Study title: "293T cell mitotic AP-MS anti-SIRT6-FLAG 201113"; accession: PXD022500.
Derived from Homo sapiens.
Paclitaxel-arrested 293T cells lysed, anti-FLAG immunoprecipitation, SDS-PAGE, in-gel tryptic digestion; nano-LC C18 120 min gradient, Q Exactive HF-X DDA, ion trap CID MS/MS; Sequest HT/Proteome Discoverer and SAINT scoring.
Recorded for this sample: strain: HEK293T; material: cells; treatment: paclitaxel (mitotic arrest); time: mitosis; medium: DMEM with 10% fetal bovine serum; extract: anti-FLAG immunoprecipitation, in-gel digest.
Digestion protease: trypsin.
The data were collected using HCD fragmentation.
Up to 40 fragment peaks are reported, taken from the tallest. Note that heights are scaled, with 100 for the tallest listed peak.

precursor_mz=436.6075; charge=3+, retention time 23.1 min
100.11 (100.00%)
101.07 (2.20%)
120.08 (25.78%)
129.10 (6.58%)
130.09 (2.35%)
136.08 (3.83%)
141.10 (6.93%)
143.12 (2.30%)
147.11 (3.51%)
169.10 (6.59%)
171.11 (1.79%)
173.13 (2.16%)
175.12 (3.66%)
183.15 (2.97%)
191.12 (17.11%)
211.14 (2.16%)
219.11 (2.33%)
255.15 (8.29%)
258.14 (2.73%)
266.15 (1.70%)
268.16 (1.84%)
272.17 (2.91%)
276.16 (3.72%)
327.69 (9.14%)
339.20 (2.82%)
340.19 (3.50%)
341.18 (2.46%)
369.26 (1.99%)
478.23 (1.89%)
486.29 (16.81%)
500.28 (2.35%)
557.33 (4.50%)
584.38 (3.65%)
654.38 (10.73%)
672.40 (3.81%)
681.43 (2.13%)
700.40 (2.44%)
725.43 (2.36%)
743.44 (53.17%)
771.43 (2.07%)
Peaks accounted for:
- imm(Q), 101.07
- y1-H2O, 129.10
- y1-NH3, 130.09
- b2-H2O²⁺, 141.10
- a1, 143.12
- y1, 147.11
- b1, 171.11
- y6, 584.38
- y7, 681.43
Proposed peptides:
  (+57.02)-LKQSLPPGLAVK [doubtful, 35%]
Neutral mass: 1306.801 Da